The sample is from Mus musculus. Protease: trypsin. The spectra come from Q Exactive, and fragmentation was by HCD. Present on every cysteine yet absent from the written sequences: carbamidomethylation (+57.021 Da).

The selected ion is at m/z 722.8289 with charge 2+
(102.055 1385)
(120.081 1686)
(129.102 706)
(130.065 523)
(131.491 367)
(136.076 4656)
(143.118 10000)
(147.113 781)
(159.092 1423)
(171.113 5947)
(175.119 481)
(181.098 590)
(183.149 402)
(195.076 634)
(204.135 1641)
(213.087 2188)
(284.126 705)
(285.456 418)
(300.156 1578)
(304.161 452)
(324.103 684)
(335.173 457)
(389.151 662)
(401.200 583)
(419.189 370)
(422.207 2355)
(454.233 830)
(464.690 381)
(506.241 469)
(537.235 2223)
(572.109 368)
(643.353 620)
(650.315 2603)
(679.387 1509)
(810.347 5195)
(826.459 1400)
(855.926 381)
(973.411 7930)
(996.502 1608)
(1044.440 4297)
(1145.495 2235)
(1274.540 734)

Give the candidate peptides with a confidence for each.
GLETAYCIDSMGK
Posterior probability: 99%

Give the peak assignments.
- immonium E, 102.055
- y1-H2O, 129.102
- immonium Y, 136.076
- a2, 143.118
- y1, 147.113
- b2, 171.113
- y2, 204.135
- b3, 300.156
- internal-YC, 324.103
- y3, 335.173
- internal-CID, 389.151
- b4, 401.200
- y4, 422.207
- b5-H2O, 454.233
- y5, 537.235
- y6, 650.315
- y7, 810.347
- y8, 973.411
- y9, 1044.440
- y10, 1145.495
- y11, 1274.540

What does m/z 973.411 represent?
Peak m/z 973.411 -> y8: the last 8 residues (YCIDSMGK), charge 1+.

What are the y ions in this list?
y1, y2, y3, y4, y5, y6, y7, y8, y9, y10 and y11.

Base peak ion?
You are looking at a2 at m/z 143.118, which corresponds to the first 2 residues (GL), charge 1+, minus CO.

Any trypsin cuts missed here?
No missed cleavages.